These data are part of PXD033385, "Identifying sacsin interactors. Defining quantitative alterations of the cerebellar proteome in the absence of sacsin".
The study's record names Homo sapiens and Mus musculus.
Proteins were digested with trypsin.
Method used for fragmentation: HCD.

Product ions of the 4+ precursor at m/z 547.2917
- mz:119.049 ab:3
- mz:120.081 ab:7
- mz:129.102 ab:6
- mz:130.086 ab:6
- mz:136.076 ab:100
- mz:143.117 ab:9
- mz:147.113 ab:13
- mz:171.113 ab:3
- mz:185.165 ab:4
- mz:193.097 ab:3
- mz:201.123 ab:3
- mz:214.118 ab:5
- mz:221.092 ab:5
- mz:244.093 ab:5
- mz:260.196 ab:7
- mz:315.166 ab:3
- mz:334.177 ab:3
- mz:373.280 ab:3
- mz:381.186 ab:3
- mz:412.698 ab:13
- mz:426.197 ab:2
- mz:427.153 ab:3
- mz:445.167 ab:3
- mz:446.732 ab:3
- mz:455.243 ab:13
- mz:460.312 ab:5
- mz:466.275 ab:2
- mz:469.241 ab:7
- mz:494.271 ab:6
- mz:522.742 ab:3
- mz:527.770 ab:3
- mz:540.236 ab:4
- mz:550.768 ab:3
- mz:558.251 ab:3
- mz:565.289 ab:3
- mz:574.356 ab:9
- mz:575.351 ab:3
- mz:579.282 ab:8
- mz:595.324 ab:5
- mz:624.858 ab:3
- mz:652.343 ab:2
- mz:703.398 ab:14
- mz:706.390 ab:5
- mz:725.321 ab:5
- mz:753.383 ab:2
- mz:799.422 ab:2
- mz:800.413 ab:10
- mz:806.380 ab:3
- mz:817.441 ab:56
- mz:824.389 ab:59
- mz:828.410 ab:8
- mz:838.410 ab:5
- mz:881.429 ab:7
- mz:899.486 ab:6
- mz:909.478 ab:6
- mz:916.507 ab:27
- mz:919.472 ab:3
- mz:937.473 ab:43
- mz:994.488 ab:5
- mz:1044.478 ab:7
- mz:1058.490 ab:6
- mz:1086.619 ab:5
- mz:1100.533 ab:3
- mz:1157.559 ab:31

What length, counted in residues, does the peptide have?
The peptide is 21 residues long.

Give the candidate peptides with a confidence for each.
1. VGSHITGGDIYGIVNENSLIK (firm)

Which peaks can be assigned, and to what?
ion	m/z
y1	147.113
y2	260.196
y3	373.280
y4	460.312
y5	574.356
y6	703.398
y7	817.441
y8	916.507
y10	1086.619
b4	381.186
b5	494.271
b6	595.324
b7	652.343
b9	824.389
b9++	412.698
b10	937.473
b10++	469.241
b11	1100.533
b11++	550.768
b12	1157.559
b12++	579.282
y1-NH3	130.086
y7-H2O	799.422
y7-NH3	800.413
y8-NH3	899.486
b9-H2O	806.380
a2	129.102
a5	466.275
a10	909.478
int. GI-CO	143.117
int. GI	171.113
int. YG-CO	193.097
int. SL	201.123
int. VN	214.118
int. YG	221.092
int. NE	244.093
int. NSL	315.166
int. IYG	334.177
int. NENS	445.167
Imm-Y	136.076